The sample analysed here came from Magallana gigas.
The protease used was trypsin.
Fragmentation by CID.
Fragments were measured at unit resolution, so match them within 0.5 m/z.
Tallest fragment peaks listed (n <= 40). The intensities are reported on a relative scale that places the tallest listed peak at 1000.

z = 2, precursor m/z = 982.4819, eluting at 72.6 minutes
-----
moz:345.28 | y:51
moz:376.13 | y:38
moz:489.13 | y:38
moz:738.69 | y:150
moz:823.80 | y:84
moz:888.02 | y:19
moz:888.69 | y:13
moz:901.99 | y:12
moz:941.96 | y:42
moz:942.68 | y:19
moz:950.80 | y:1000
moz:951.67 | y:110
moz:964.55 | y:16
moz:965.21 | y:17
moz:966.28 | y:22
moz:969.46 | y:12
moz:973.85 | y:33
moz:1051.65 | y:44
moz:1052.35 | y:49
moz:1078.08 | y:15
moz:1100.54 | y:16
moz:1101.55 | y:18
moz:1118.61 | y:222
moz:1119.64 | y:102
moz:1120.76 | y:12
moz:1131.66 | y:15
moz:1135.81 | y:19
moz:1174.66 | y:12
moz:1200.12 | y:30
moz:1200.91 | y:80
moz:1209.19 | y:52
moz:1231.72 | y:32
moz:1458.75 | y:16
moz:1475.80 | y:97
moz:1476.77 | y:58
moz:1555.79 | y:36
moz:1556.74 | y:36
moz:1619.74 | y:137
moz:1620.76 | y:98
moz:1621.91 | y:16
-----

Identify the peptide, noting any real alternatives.
[Acetyl]-M[Oxidation]EGLPFLPGNSFRDPTK
Confidence: 0.99

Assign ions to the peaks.
y3 345.28; b3 376.13; b4 489.13; y13^2+ 738.69; y15^2+ 823.80; y10-H2O 1100.54; y10 1118.61; y10 M+1 1119.64; y11 1231.72; y13 1475.80; b14 1619.74; b14 M+1 1620.76

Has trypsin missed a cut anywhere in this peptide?
1: after R13.

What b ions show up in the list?
b3, b4 and b14.

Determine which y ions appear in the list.
y3, y10, y11, y13 and y15.